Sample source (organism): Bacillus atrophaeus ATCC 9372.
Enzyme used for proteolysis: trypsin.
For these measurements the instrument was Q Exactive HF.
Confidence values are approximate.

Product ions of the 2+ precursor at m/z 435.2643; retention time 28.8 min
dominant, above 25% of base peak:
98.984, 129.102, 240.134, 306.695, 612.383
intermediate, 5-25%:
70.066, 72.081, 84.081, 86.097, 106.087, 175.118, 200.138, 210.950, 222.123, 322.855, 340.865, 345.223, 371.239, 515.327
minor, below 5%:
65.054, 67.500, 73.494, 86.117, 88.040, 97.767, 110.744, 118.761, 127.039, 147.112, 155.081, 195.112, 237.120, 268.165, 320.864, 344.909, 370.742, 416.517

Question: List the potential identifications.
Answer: EKPGILGR
ID confidence: 99%

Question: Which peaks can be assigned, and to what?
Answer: immonium P at 70.066; immonium K-NH3 at 84.081; immonium L/I at 86.097; PG internal at 155.081; y1 at 175.118; b2-H2O at 240.134; PGI internal at 268.165; y6^2 at 306.695; y3 at 345.223; y7^2 at 370.742; y5 at 515.327; y6 at 612.383

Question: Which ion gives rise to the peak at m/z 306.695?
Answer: Assignment for m/z 306.695: y6^2, i.e. the last 6 residues (PGILGR), charge 2+.

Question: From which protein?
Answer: Phosphatidylglycerophosphatase A (BATR1942_13965, A0ABM5M109), residues 123 to 130.

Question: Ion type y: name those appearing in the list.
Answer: y1, y3, y5, y6 and y7.